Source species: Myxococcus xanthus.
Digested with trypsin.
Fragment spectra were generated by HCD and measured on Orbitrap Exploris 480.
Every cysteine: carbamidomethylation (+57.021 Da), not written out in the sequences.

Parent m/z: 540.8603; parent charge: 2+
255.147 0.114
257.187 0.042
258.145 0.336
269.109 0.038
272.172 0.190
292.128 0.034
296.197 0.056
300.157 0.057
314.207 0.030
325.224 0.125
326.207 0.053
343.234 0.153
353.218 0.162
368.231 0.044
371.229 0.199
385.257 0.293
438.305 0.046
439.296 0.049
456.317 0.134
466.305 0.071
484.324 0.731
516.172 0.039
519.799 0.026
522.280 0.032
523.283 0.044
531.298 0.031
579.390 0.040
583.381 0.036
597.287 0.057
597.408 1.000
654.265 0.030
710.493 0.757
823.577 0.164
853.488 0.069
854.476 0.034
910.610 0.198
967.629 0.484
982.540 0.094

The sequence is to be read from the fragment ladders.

The neutral mass is 1079.706 Da for the 2+ precursor at m/z 540.8603.

With water plus a proton (19.018) as the starting point, the y ladder from the C-terminus reads:
y2 272.172: +253.154 = a gap (could be P + R, in either order)
y3 385.257: +113.085 = L/I
y4 484.324: +99.067 = V
y6 710.493: +226.169 = a mass that would fit L/I + L/I
y7 823.577: +113.084 = L/I
y8 910.610: +87.033 = S
y9 967.629: +57.019 = G
Mass difference, last y ion to MH+: 113.08 = L/I

The b-ion series, read from the N-terminus, with a start of 1.007 (one proton):
b(n) 258.145: +257.138 = a gap (could be E + K, or R + T, in either order)
b(n) 371.229: +113.084 = L/I

Result: LGSL<gap 226.169>VL<gap 253.154>, incomplete where a mass is shown. Each L may be isoleucine.

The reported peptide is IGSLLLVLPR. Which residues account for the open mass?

226.169 = LL (calculated 226.168)
253.154 = PR (calculated 253.154)
Its calculated mass is 1079.707 Da, and the precursor gives 1079.706.

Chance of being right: 0.99
Annotation: 255.147 = y2-NH3; 258.145 = b3; 272.172 = y2; 296.197 = int(SLL-H2O); 314.207 = int(SLL); 343.234 = a4; 353.218 = b4-H2O; 368.231 = y3-NH3; 371.229 = b4; 385.257 = y3; 466.305 = b5-H2O; 484.324 = y4; 579.390 = b6-H2O; 710.493 = y6; 823.577 = y7; 910.610 = y8; 967.629 = y9